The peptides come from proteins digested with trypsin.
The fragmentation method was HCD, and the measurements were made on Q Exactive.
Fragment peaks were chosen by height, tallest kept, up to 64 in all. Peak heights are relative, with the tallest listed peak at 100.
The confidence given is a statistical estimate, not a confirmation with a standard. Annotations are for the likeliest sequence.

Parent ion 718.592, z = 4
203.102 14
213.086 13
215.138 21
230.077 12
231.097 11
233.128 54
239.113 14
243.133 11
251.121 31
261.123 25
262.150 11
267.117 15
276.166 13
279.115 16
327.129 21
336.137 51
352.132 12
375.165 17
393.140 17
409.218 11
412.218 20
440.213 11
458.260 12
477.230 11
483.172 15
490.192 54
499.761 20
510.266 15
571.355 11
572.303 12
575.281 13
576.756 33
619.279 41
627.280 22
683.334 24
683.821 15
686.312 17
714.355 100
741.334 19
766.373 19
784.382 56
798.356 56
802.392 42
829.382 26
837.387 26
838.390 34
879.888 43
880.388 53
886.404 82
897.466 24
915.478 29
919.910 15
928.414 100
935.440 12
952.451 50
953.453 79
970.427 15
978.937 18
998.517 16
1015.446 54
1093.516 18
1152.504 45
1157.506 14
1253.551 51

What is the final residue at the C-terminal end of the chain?
Residue: arginine (R).

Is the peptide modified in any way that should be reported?
Yes, list deamidation on N20.

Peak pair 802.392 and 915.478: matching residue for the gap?
A gap of 113.086 fits leucine or isoleucine (L/I), residue mass 113.084.

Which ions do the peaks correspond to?
262.15 y2 +SR, 409.22 y3 +F, 510.27 y4 +T, 714.36 y6 +GF, 829.38 y7 +N(deam), 886.40 y8 +G, 1015.45 y9 +E, 1152.50 y10 +H, 576.76 y10²⁺, 1253.55 y11 +T, 627.28 y11²⁺, 683.82 y12²⁺ +I, 741.33 y13²⁺ +D, 798.36 y14²⁺ +N, 879.89 y15²⁺ +Y, 928.41 y16²⁺ +P, 619.28 y16³⁺, 978.94 y17²⁺ +T, 231.10 b2 +ET, 802.39 b8, 915.48 b9 +I, 970.43 y17-NH3²⁺, 213.09 b2-H2O, 327.13 b4-H2O, 440.21 b5-H2O, 683.33 b7-H2O, 784.38 b8-H2O, 897.47 b9-H2O, 998.52 b10-H2O, 499.76 b10-H2O²⁺, 203.10 a2, 215.14 int TI, 230.08 int ND, 233.13 int PY-CO, 239.11 int TH, 261.12 int PY, 375.17 int PYN, 393.14 int YND, 458.26 int LKDT, 490.19 int PYND, 880.39 y15²⁺+i

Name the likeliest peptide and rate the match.
ETGGLKDTITPYNDITHEGN(deam)GFTFSR [0.99]

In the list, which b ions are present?
b2, b8 and b9.

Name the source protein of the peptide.
Glycogen synthase (glgA, A3DC42, Acetivibrio thermocellus), residues 401 to 426.

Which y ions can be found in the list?
y2, y3, y4, y6, y7, y8, y9, y10, y11, y12, y13, y14, y15, y16 and y17.

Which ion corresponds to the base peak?
At m/z 928.414 the ion is y16²⁺, which denotes the last 16 residues (PYNDITHEGNGFTFSR), charge 2+.